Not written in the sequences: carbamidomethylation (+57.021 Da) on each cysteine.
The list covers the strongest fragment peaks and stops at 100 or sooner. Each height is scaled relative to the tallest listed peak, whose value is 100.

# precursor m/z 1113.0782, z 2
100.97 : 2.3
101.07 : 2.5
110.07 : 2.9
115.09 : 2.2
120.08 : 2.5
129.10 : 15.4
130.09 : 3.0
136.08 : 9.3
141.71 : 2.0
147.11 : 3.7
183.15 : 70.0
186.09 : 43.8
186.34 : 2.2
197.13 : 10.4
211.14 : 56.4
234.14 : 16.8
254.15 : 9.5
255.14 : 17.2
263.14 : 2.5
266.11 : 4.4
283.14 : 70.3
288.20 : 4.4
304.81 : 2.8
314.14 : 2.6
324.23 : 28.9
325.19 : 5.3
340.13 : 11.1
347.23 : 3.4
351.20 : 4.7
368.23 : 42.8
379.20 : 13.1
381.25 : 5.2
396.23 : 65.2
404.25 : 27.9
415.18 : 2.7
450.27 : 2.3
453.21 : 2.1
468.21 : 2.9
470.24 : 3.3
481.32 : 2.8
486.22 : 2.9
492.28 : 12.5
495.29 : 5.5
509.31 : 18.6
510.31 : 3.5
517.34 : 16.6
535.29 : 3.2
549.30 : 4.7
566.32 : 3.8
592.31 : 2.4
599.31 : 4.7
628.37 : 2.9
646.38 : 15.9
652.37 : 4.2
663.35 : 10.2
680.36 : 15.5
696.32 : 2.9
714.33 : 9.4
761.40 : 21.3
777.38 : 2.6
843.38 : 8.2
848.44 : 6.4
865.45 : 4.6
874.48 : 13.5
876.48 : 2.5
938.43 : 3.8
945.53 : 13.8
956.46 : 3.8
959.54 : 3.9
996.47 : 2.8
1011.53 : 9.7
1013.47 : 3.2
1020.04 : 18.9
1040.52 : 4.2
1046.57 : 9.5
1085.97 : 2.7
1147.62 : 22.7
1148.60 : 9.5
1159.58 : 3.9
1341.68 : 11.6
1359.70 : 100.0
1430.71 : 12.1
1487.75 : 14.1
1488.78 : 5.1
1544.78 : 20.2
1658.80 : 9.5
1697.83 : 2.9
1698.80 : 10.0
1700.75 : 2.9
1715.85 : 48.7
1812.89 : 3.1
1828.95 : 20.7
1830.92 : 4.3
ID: ANPIIGNGGAPDTTALDELGLSK with an M+1 precursor
Estimated probability: 90%
Elemental formula: C95H158N26O35 | Matched intensity: 86% | Bonds covered: 20 of 22 | Protein match: Carbamoyl-phosphate synthase [ammonia], mitochondrial (CPS1, P31327) | Position in protein: 97-119 | Measured neutral mass: 2224.142 Da (M+1 peak) | Order not fixed by the main ion series: A1-N2, P11-D12
Matched peaks: y1-H2O (129.10) | y1-NH3 (130.09) | y1 (147.11) | PI-CO internal (183.15) | b2 (186.09) | PI internal (211.14) | y2 (234.14) | a3 (255.14) | b3-NH3 (266.11) | b3 (283.14) | PDT internal (314.14) | PII internal (324.23) | NPI internal (325.19) | y3 (347.23) | a4 (368.23) | b4-NH3 (379.20) | PIIG internal (381.25) | b4 (396.23) | y4 (404.25) | PDTT internal (415.18) | a5 (481.32) | PDTTA internal (486.22) | b5-NH3 (492.28) | PIIGN internal (495.29) | b5 (509.31) | y5 (517.34) | b6-NH3 (549.30) | b6 (566.32) | PDTTAL internal (599.31) | y6-H2O (628.37) | y6 (646.38) | a7 (652.37) | b7-NH3 (663.35) | b7 (680.36) | y7 (761.40) | b9-NH3 (777.38) | b10-NH3 (848.44) | b10 (865.45) | y8 (874.48) | y9 (945.53) | y21-NH3++ (1011.53) | y21++ (1020.04) | y10 (1046.57) | y11 (1147.62) | y13-H2O (1341.68) | y13 (1359.70) | y14 (1430.71) | y15 (1487.75) | y16 (1544.78) | y17 (1658.80) | y18-H2O (1697.83) | y18-NH3 (1698.80) | y18 (1715.85) | y19 (1828.95)

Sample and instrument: Sample organism: Homo sapiens. Sample details: material: liver tissue; method: LC-MS/MS, Q Exactive HF. The peptide ions were fragmented by HCD.